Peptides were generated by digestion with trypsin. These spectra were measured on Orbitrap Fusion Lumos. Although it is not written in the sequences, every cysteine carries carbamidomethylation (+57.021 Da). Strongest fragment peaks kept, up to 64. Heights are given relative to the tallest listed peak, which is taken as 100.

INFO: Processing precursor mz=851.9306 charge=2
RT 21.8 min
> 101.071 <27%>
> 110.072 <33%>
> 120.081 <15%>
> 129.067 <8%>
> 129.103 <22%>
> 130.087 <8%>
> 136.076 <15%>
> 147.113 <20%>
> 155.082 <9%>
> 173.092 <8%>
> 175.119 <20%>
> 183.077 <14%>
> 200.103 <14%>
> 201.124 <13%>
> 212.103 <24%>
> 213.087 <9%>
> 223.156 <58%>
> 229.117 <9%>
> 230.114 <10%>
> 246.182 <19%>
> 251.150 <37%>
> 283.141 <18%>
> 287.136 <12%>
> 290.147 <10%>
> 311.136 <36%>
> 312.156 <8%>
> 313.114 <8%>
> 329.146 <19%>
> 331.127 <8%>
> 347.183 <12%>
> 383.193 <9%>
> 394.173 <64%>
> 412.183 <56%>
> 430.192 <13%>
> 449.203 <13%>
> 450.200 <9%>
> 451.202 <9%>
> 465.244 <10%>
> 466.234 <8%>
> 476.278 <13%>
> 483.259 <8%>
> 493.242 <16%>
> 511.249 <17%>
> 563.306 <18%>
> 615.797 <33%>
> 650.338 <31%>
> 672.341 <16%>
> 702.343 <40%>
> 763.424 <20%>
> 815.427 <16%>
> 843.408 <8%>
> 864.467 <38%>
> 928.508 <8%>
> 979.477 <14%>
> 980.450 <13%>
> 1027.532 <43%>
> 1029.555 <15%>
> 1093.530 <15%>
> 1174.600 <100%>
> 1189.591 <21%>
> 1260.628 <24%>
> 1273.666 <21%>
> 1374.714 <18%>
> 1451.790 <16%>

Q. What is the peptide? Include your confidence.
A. EAQTVFYTLSSTEVK [99%]

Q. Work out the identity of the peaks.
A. y10 (1174.600), b4-H2O (412.183), y9 (1027.532), y8 (864.467), b3-H2O (311.136), y6 (650.338), Imm-Q (101.071), internal QT-H2O (212.103), y1-H2O (129.103), y11 (1273.666), y1 (147.113), y7 (763.424), y2 (246.182), b3 (329.146), y12 (1374.714), y5 (563.306), b5-H2O (511.249), Imm-F (120.081), Imm-Y (136.076), b2-H2O (183.077), internal AQ (200.103), b4 (430.192), y4 (476.278), internal TV (201.124), internal QT (230.114), internal EV (229.117), y1-NH3 (130.087), a2 (173.092), prec-NH3++ (843.408)

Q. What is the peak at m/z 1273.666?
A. m/z 1273.666: y11, the last 11 residues (VFYTLSSTEVK), charge 1+.

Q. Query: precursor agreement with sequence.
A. The m/z calculates to 851.9303, so the error is +0.3 ppm.

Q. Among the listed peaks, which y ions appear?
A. y1, y2, y4, y5, y6, y7, y8, y9, y10, y11 and y12.

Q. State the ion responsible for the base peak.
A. Ion: y10. m/z: 1174.600. Corresponds to the last 10 residues (FYTLSSTEVK), charge 1+.